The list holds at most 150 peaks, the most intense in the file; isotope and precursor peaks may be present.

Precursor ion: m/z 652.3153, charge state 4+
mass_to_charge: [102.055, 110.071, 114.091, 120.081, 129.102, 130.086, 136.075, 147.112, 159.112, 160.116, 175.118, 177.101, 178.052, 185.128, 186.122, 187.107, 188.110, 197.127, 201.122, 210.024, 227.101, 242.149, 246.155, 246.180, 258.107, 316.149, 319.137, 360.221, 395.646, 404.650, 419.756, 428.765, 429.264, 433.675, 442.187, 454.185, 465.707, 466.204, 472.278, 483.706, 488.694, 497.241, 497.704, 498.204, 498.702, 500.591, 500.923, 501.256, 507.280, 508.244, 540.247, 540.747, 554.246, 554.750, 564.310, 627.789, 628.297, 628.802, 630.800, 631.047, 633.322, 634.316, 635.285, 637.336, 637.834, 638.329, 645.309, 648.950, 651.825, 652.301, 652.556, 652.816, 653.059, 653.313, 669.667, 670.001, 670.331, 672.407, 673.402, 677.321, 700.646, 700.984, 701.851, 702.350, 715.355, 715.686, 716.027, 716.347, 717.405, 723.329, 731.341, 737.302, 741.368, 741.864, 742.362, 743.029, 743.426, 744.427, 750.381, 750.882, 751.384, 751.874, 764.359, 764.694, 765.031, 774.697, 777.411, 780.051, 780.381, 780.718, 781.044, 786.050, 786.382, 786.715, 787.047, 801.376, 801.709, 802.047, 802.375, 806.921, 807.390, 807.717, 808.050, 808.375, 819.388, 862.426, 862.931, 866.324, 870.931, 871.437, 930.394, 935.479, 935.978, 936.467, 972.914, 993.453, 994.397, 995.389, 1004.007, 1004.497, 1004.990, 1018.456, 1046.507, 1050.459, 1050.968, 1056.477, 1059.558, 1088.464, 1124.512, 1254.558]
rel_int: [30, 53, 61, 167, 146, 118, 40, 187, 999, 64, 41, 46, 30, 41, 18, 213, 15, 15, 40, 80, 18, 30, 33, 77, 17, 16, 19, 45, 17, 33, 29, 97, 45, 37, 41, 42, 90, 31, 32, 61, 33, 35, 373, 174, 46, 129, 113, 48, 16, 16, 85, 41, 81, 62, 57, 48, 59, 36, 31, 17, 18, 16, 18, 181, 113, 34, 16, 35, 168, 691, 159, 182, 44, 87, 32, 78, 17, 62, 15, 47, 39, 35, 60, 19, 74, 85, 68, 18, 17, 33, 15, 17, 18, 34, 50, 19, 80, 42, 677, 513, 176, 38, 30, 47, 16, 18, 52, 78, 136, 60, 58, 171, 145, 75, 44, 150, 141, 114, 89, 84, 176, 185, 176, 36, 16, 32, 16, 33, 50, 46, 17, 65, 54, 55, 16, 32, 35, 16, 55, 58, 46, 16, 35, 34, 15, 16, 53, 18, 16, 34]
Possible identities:
1) SVEM(+15.99)HHEQLPEARPGDNVGFNVK [99%]
Modifications: oxidation on M4
Chemical formula: C111H172N34O37S
Mass error: -0.9 ppm
Bond coverage: 17 of 22
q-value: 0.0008
Neutral mass: 2605.232 Da
Order not fixed by the main ion series: S1-V2, A12-R13, P14-D16, N17-V18
Identified fragments: 147.11 y1, 246.18 y2, 360.22 y3, 564.31 y5, 777.41 y7, 1046.51 y10, 637.34 y12++, 701.85 y13++, 750.38 y14++, 500.59 y14+++, 806.92 y15++, 935.48 y17++, 1004.01 y18++, 669.67 y18+++, 715.36 y19+++, 764.36 y20+++, 807.39 y21+++, 187.11 b2, 316.15 b3, 737.30 b6, 433.68 b7++, 994.40 b8, 497.70 b8++, 554.25 b9++, 1050.46 b19++, 700.65 b19+++, 129.10 y1-H2O, 130.09 y1-NH3, 741.37 y14-H2O++, 741.86 y14-NH3++, 862.43 y16-NH3++, 488.69 b8-H2O++, 159.11 a2, 227.10 PE internal, 242.15 QL internal, 258.11 EQ internal, 319.14 GFN internal, 102.06 imm(E), 110.07 imm(H), 120.08 imm(F), 160.12 a2 isotope, 188.11 b2 isotope, 498.20 b8++ isotope, 498.70 b8++ 2nd isotope, 500.92 y14+++ isotope, 501.26 y14+++ 2nd isotope, 554.75 b9++ isotope, 637.83 y12++ isotope, 700.98 b19+++ isotope, 702.35 y13++ isotope, 715.69 y19+++ isotope, 716.03 y19+++ 2nd isotope, 742.36 y14-NH3++ isotope, 750.88 y14++ isotope, 751.38 y14++ 2nd isotope, 764.69 y20+++ isotope, 765.03 y20+++ 2nd isotope, 807.72 y21+++ isotope, 808.05 y21+++ 2nd isotope, 862.93 y16-NH3++ isotope, 935.98 y17++ isotope, 1050.97 b19++ isotope

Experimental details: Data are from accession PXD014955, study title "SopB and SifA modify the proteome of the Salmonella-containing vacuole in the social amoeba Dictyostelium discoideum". The study's record names Dictyostelium discoideum and Salmonella enterica subsp. enterica serovar Typhimurium str. 14028S. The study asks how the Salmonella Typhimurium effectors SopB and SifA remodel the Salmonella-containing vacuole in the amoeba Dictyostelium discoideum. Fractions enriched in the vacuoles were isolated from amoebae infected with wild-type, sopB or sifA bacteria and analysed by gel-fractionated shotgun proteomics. Conditions of this sample: fraction: gel slice 5. Cleavage enzyme: trypsin. Which instrument and fragmentation? Q Exactive and HCD.